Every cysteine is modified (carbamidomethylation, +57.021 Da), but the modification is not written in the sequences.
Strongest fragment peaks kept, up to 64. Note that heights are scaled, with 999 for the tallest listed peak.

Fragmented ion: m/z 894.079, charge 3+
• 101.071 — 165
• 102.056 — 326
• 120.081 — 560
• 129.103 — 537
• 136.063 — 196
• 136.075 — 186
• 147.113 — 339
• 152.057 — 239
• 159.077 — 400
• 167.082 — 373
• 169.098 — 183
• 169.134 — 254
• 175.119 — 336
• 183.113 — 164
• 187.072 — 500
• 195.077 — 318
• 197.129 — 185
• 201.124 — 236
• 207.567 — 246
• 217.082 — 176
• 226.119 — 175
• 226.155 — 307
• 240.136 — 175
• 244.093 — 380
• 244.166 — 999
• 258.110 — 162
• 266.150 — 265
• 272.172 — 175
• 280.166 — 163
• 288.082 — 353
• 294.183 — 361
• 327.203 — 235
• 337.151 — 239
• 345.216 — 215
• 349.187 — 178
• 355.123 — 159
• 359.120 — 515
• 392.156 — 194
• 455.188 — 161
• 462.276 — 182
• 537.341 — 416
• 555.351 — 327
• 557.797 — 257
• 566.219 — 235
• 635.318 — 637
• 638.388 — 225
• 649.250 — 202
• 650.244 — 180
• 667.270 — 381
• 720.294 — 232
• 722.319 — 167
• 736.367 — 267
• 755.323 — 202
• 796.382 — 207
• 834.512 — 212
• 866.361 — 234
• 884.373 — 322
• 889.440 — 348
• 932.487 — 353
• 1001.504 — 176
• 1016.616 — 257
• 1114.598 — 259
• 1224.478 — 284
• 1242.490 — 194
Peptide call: QPQNDTAEAGDDLIIS(ph)PVTPLT(ph)PK [good] / QPQNDTAEAGDDLIIS(ph)PVT(ph)PLTPK [speculative]
Positional isomers that this scan does not fully resolve.
Mods: phosphorylation on S16 and phosphorylation on T22
Backbone bonds with an ion: 8 of 23
Measured neutral mass: 2679.215 Da
Peak identities (top candidate):
- y1 +K, 147.113
- y2 +P, 244.166
- y5 +PLT(ph), 635.318
- y6 +T, 736.367
- y8 +PV, 932.487
- b2 +QP, 226.119
- b8, 884.373
- b12, 1242.490
- y1-H2O, 129.103
- y2-H2O, 226.155
- y3-H3PO4, 327.203
- y5-H3PO4, 537.341
- y6-H3PO4, 638.388
- y8-H3PO4, 834.512
- y9-H3PO4, 1001.504
- y10-H3PO4, 1114.598
- y10-H3PO4++, 557.797
- b3-NH3, 337.151
- b5-NH3, 566.219
- b6-NH3, 667.270
- b8-H2O, 866.361
- b12-H2O, 1224.478
- a1, 101.071
- internal AGD, 244.093
- internal EAG, 258.110
- internal GDD, 288.082
- internal AGDD, 359.120
- internal PLT(ph), 392.156
- internal PQND, 455.188
- imm. E, 102.056

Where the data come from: This sample is of Neurospora crassa origin. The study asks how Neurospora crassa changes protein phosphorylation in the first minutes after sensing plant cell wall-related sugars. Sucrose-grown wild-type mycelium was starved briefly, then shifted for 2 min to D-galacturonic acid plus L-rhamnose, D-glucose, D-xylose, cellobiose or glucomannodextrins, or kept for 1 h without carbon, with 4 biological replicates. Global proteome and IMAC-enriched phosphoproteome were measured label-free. Sample conditions: strain: FGSC 2489; genotype: wild type; medium: Vogel's salts, pre-grown on 2% sucrose; treatment: glucomannodextrins; dose: 2 mM; time: 2 minute; extract: IMAC phosphopeptide enrichment. Acquired on Q Exactive.